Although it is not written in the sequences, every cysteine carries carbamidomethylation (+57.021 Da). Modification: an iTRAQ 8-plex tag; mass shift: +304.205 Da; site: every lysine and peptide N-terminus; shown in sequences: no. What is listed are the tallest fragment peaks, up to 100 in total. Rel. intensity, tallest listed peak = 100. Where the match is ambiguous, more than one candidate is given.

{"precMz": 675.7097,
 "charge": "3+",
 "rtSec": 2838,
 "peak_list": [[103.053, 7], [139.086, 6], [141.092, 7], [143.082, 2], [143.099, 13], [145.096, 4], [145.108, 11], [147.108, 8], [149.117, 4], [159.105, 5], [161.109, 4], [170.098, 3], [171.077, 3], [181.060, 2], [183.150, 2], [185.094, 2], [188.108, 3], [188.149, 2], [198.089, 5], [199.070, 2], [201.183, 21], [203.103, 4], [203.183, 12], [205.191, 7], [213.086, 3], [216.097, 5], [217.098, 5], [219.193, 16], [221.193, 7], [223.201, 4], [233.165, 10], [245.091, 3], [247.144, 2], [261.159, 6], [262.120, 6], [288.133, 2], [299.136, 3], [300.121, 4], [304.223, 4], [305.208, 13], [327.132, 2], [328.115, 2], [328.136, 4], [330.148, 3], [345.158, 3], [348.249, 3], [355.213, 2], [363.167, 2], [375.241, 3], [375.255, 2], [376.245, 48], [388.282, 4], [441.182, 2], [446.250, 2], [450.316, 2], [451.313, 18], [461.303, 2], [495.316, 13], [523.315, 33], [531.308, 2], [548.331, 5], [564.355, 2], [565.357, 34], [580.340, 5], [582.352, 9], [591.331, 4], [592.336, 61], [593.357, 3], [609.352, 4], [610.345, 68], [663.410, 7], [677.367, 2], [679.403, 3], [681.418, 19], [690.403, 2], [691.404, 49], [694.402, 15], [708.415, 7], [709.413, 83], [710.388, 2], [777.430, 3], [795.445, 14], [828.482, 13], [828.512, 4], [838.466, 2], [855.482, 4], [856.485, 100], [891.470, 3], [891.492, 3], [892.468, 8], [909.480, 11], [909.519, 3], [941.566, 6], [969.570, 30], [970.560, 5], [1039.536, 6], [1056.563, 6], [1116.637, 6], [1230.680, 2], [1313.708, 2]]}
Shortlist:
#1 AFSVFLFNTENK [0.99]
Chemical formula: C81[13C]14H145N21[15N]2O25
Mass error: -5.9 ppm
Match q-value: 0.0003
Fragment assignments: 216.10: NT internal | 233.17: FL-28 internal | 247.14: VF internal | 261.16: FL internal | 305.21: cleaved tag | 348.25: a(1) | 376.25: b(1) | 446.25: y(5)-18(2+) | 451.31: y(1) | 495.32: a(2) | 523.32: b(2) | 548.33: y(2)-17 | 565.36: y(2) | 582.35: a(3) | 592.34: b(3)-18 | 610.35: b(3) | 677.37: y(3)-17 | 681.42: a(4) | 691.40: b(4)-18 | 694.40: y(3) | 709.41: b(4) | 777.43: y(4)-18 | 795.45: y(4) | 828.48: a(5) | 838.47: b(5)-18 | 856.49: b(5) | 891.49: y(5)-18 | 892.47: y(5)-17 | 909.48: y(5) | 941.57: a(6) | 969.57: b(6) | 1039.54: y(6)-17 | 1056.56: y(6) | 1116.64: b(7) | 1230.68: b(8) | 1313.71: b(9)-18

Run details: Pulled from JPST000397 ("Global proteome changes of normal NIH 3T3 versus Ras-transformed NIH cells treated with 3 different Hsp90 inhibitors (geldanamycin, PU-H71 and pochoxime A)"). The specimen is from Mus musculus. Sample details: material: cultured fibroblast cells; time: 24 h treatment; medium: DMEM with 10% fetal bovine serum; mixed in run: normal NIH-3T3 and Ras-transformed NIH-3T3 cells treated with vehicle (DMSO), geldanamycin, PU-H71 or pochoxime A. Proteolytic enzyme: trypsin. Acquired on TripleTOF 5600.